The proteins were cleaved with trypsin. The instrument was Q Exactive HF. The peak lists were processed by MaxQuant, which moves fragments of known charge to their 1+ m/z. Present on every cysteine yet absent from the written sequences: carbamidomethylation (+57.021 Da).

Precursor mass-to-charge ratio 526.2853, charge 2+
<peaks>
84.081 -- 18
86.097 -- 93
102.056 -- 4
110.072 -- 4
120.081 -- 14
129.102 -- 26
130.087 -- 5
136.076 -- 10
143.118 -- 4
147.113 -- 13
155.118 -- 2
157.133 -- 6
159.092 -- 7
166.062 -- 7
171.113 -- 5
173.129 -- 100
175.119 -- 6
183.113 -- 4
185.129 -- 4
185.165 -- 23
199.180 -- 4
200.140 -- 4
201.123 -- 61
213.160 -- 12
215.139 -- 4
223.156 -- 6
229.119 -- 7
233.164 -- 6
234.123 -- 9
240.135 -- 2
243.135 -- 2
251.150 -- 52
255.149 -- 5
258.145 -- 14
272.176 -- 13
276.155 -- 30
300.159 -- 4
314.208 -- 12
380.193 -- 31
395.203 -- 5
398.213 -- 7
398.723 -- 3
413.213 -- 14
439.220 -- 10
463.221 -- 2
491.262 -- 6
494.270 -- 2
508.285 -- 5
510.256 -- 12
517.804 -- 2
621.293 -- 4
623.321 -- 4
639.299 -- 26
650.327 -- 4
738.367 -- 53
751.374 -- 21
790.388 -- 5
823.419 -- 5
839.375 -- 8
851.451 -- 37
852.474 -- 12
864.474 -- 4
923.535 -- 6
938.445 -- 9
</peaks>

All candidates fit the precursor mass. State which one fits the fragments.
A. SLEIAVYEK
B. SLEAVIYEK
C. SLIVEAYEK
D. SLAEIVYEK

C, peptide SLIVEAYEK. Matches (b and y ions) = 5 for A, 5 for B, 9 for C and 5 for D.

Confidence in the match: very strong, 99%
Peak annotations: y1+ (147.113), y2+ (276.155), y3+ (439.220), y4+ (510.256), y5+ (639.299), y6+ (738.367), y7+ (851.451), b2+ (201.123), b3+ (314.208), y1-H2O+ (129.102), y1-NH3+ (130.087), y2-H2O+ (258.145), y5-H2O+ (621.293), b2-H2O+ (183.113), a2+ (173.129), int. IV-CO (185.165), int. IV (213.160), int. VE (229.119), int. VEAY (463.221), Imm-K-NH3 (84.081), Imm-L/I (86.097), Imm-E (102.056), Imm-Y (136.076)